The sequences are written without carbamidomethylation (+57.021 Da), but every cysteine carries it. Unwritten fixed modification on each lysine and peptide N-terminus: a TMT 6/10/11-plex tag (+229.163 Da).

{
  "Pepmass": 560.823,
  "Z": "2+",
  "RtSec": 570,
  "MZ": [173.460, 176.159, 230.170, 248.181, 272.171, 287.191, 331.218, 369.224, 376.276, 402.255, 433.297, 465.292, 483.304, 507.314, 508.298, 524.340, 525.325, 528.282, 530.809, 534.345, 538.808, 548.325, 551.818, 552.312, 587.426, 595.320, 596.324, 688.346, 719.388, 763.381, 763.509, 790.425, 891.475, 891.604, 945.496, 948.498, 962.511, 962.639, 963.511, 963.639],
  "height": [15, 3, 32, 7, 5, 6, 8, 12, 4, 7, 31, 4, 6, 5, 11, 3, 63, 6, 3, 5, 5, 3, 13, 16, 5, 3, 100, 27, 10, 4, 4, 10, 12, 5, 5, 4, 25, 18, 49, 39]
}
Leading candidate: TAGNDGK
Match confidence: 98%
Not ruled out: nothing close
Chemical formula: C41[13C]8H83N11[15N]2O16
Explained intensity: 27%
Bonds covered: 5 of 6
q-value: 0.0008
Residues whose order the peaks leave open: G3-N4
Annotated peaks:
m/z 230.170: tag ion
m/z 331.218: b1
m/z 376.276: y1
m/z 402.255: b2
m/z 433.297: y2
m/z 548.325: y3
m/z 551.818: prec-H2O++
m/z 552.312: prec-NH3++
m/z 688.346: b5
m/z 719.388: y5
m/z 790.425: y6

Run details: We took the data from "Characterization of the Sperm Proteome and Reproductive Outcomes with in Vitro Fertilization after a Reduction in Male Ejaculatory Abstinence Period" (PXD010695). Source species: Homo sapiens. Recorded for this sample: material: sperm from semen; clinical group: normal. Cleaved with trypsin. MS instrument: Orbitrap Fusion | fragmentation: HCD.